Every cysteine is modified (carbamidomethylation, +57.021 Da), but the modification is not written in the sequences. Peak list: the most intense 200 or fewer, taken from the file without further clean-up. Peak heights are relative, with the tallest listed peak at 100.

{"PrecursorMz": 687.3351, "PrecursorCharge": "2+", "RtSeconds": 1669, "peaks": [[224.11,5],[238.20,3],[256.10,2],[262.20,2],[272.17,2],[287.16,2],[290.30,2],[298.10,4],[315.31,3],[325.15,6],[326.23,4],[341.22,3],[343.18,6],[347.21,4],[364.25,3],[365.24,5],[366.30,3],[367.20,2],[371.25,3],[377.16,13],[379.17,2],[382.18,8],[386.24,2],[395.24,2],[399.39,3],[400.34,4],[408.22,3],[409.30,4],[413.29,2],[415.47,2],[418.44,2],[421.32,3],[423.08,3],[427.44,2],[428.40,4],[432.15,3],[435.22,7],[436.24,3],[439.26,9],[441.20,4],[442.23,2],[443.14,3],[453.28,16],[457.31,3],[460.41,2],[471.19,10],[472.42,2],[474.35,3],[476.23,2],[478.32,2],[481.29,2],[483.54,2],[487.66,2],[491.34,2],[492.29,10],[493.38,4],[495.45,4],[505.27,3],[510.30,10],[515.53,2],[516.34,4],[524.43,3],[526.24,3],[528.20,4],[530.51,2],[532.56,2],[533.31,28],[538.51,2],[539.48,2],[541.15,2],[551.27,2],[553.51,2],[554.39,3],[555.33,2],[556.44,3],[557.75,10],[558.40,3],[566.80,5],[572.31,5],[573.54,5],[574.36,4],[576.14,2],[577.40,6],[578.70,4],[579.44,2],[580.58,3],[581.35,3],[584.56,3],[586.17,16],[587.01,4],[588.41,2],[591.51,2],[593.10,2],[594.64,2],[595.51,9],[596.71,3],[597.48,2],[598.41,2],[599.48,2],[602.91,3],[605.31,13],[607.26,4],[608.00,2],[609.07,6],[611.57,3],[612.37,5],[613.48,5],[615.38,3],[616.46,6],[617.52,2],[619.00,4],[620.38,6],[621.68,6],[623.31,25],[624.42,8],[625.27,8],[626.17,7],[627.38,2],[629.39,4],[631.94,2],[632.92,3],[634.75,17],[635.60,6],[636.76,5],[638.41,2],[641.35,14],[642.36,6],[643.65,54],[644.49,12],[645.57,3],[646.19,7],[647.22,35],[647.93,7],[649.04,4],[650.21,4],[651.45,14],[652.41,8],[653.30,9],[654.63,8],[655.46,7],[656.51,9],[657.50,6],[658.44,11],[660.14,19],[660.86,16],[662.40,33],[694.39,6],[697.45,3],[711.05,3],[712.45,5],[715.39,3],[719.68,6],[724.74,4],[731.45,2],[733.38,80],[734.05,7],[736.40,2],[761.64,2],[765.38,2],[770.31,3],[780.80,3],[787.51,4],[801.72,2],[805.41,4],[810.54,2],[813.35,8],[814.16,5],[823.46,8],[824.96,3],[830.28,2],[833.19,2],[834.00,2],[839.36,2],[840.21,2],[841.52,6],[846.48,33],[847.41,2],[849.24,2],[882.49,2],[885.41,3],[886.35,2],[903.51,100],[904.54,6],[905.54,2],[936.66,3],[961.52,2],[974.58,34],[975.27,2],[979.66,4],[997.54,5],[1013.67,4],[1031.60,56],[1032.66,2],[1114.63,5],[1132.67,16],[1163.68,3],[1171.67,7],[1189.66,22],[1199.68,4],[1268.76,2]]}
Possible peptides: {"SPGTGAGLAEK(+27.99)SDR": "90%"}
Modified residues: formylation on K11
Chemical formula: C55H92N18O23
Theoretical neutral mass: 1372.6583 Da
Precursor error: -1.9 ppm
Cleavages seen: 12 of 13
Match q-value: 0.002
Species: Mus musculus
Measured neutral mass: 1372.656 Da
Peaks accounted for: b3-H2O (224.11), b4 (343.18), y3 (377.16), b5-H2O (382.18), b6-H2O (453.28), b6 (471.19), b7-H2O (510.30), b7 (528.20), y4 (533.31), y12²⁺ (595.51), b8-H2O (623.31), b8-H2O M+1 (624.42), b8 (641.35), b8 M+1 (642.36), y13²⁺ (643.65), y5 (662.40), b9-H2O (694.39), b9 (712.45), y6-H2O (715.39), y6 (733.38), b10-H2O (823.46), b10 (841.52), y7 (846.48), y7 M+1 (847.41), y8 (903.51), y8 M+1 (904.54), y9 (974.58), b11 (997.54), y10 (1031.60), y10 M+1 (1032.66), y11-H2O (1114.63), y11 (1132.67), y12 (1189.66), b13 (1199.68)

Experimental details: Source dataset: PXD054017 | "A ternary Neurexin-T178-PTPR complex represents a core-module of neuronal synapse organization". Species listed for the study: Mus musculus and Rattus norvegicus. Experimental condition: material: brain membrane fraction; treatment: affinity purification with anti-NRX1-3; method: Orbitrap Elite, CID top10. Proteins were digested with trypsin. Precursors were fragmented using CID. Low-resolution MS/MS; allow 0.5 m/z on fragment masses.